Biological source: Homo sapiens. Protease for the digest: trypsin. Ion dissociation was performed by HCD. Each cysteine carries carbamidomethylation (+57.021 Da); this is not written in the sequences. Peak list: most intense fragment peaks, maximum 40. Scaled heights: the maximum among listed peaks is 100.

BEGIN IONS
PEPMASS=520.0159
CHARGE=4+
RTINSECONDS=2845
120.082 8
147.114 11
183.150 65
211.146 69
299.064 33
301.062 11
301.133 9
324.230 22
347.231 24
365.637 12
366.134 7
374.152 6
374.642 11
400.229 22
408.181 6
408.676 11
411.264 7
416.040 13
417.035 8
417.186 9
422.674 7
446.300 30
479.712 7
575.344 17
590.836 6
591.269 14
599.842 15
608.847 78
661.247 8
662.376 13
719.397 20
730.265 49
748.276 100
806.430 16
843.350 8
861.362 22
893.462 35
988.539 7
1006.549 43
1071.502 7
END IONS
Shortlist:
- YHMDNSLPIISSGSEVSLK 99%
PTMs: none | Chemical formula: C90H145N23O31S | Theoretical neutral mass: 2076.0198 Da | Matched intensity: 82% | Protein: SHC-transforming protein 4 (SHC4, Q6S5L8) | Location: 596-614 | Organism: Homo sapiens | Precursor neutral mass: 2076.034 Da
Fragment annotation:
147.114: y1
183.150: LP-CO internal
211.146: LP internal
301.133: b2
324.230: LPI internal
347.231: y3
365.637: b6-H2O++
374.642: b6++
411.264: SLPI internal
422.674: b7-NH3++
446.300: y4
479.712: b8++
575.344: y5
599.842: y12-H2O++
608.847: y12++
661.247: b5
662.376: y6
719.397: y7
730.265: b6-H2O
748.276: b6
806.430: y8
843.350: b7-H2O
861.362: b7
893.462: y9
988.539: y10-H2O
1006.549: y10
1071.502: b9